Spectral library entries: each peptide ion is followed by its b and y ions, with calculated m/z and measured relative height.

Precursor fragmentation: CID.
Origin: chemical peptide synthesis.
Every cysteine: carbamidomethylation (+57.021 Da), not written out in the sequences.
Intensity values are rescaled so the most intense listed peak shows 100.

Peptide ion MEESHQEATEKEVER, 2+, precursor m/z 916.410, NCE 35
304.162 ... 3.00 [y2]
390.133 ... 3.00 [b3]
403.230 ... 24.00 [y3]
436.166 ... 1.00 [b7(2+)]
477.165 ... 3.00 [b4]
532.273 ... 22.00 [y4]
586.730 ... 22.00 [b10(2+)]
609.802 ... 2.00 [y10(2+)]
614.224 ... 35.01 [b5]
650.777 ... 2.00 [b11(2+)]
660.367 ... 71.00 [y5]
678.331 ... 27.00 [y11(2+)]
721.847 ... 100.00 [y12(2+)]
742.282 ... 60.99 [b6]
764.833 ... 6.00 [b13(2+)]
786.368 ... 68.99 [y13(2+)]
789.410 ... 26.00 [y6]
850.890 ... 11.00 [y14(2+)]
871.325 ... 42.99 [b7]
890.458 ... 68.02 [y7]
942.362 ... 27.00 [b8]
961.495 ... 93.99 [y8]
1043.410 ... 8.00 [b9]
1090.537 ... 93.02 [y9]
1172.452 ... 27.00 [b10]
1218.596 ... 91.99 [y10]
1300.547 ... 5.00 [b11]
1355.655 ... 14.00 [y11]
1429.590 ... 9.00 [b12]
1442.687 ... 4.00 [y12]
1528.658 ... 7.00 [b13]
1571.730 ... 2.00 [y13]
1657.701 ... 22.00 [b14]

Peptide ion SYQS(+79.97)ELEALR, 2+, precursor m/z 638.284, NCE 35
251.103 ... 15.00 [b2]
288.203 ... 32.01 [y2]
301.187 ... 2.00 [y5(2+)]
359.240 ... 66.99 [y3]
365.708 ... 3.00 [y6(2+)]
379.161 ... 10.00 [b3]
449.208 ... 6.00 [y7(2+)]
488.283 ... 89.99 [y4]
513.237 ... 100.00 [y8(2+)]
546.160 ... 7.00 [b4]
594.768 ... 18.99 [y9(2+)]
601.367 ... 72.02 [y5]
675.202 ... 15.00 [b5]
730.409 ... 14.00 [y6]
788.286 ... 12.00 [b6]
897.408 ... 42.99 [y7]
917.329 ... 18.99 [b7]
988.366 ... 13.00 [b8]
1025.466 ... 5.00 [y8]
1101.450 ... 35.01 [b9]

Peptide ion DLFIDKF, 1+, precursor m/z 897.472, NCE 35
294.181 ... 18.01 [y2]
376.187 ... 100.00 [b3]
409.208 ... 25.00 [y3]
489.271 ... 28.00 [b4]
522.292 ... 22.00 [y4]
604.298 ... 24.00 [b5]
669.361 ... 29.00 [y5]
732.393 ... 48.00 [b6]
782.445 ... 35.01 [y6]

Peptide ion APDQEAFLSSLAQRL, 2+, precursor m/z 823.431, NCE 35
284.124 ... 3.00 [b3]
288.203 ... 5.00 [y2]
412.183 ... 6.00 [b4]
416.262 ... 14.00 [y3]
444.269 ... 2.00 [y8(2+)]
487.299 ... 39.99 [y4]
541.225 ... 21.00 [b5]
600.383 ... 21.00 [y5]
612.262 ... 14.00 [b6]
681.872 ... 4.00 [y12(2+)]
687.415 ... 54.00 [y6]
739.386 ... 3.00 [y13(2+)]
757.884 ... 32.01 [b14(2+)]
759.331 ... 16.00 [b7]
774.447 ... 100.00 [y7]
787.912 ... 10.00 [y14(2+)]
872.415 ... 29.00 [b8]
887.531 ... 85.01 [y8]
959.447 ... 8.00 [b9]
1034.599 ... 77.98 [y9]
1046.479 ... 4.00 [b10]
1105.636 ... 72.02 [y10]
1159.563 ... 9.00 [b11]
1230.600 ... 7.00 [b12]
1234.679 ... 26.00 [y11]
1358.659 ... 6.00 [b13]
1362.738 ... 8.00 [y12]
1477.765 ... 9.00 [y13]

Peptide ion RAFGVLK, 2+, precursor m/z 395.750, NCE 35
147.113 ... 27.00 [y1]
260.197 ... 18.01 [y2]
416.287 ... 1.00 [y4]
432.235 ... 5.00 [b4]
531.304 ... 68.02 [b5]
563.355 ... 2.00 [y5]
634.392 ... 3.00 [y6]
644.388 ... 100.00 [b6]

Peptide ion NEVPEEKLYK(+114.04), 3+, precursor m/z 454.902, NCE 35
244.093 ... 17.00 [b2]
261.156 ... 6.00 [y1]
333.203 ... 2.00 [y4(2+)]
343.161 ... 22.00 [b3]
397.724 ... 11.00 [y5(2+)]
424.219 ... 8.00 [y2]
440.214 ... 7.00 [b4]
462.245 ... 1.00 [y6(2+)]
470.243 ... 2.00 [b8(2+)]
510.772 ... 100.00 [y7(2+)]
537.303 ... 1.00 [y3]
551.774 ... 23.00 [b9(2+)]
560.306 ... 60.01 [y8(2+)]
569.257 ... 2.00 [b5]
624.827 ... 17.00 [y9(2+)]
665.398 ... 8.00 [y4]
698.299 ... 1.00 [b6]
794.441 ... 2.00 [y5]

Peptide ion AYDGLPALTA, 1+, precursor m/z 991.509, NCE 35
472.277 ... 81.98 [y5]
520.240 ... 5.00 [b5]
585.361 ... 4.00 [y6]
617.293 ... 4.00 [b6]
642.382 ... 4.00 [y7]
688.330 ... 20.00 [b7]
757.409 ... 6.00 [y8]
801.414 ... 100.00 [b8]
902.462 ... 70.02 [b9]
920.472 ... 2.00 [y9]

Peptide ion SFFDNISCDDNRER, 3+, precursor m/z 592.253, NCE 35
235.108 ... 7.00 [b2]
382.176 ... 1.00 [b3]
482.699 ... 2.00 [y7(2+)]
526.215 ... 10.00 [y8(2+)]
574.306 ... 3.00 [y4]
582.757 ... 4.00 [y9(2+)]
639.778 ... 6.00 [y10(2+)]
697.292 ... 15.00 [y11(2+)]
724.330 ... 1.00 [b6]
770.826 ... 100.00 [y12(2+)]

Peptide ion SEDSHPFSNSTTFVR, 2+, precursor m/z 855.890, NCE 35
421.256 ... 1.00 [y3]
522.303 ... 2.00 [y4]
529.767 ... 3.00 [y9(2+)]
556.200 ... 18.01 [b5]
578.293 ... 3.00 [y10(2+)]
623.351 ... 2.00 [y5]
646.823 ... 5.00 [y11(2+)]
653.253 ... 1.00 [b6]
690.339 ... 12.00 [y12(2+)]
710.383 ... 3.00 [y6]
747.852 ... 10.00 [y13(2+)]
800.321 ... 3.00 [b7]
824.426 ... 4.00 [y7]
911.458 ... 9.00 [y8]
1001.396 ... 1.00 [b9]
1058.526 ... 5.00 [y9]
1155.579 ... 100.00 [y10]
1292.638 ... 1.00 [y11]
1536.660 ... 2.00 [b14]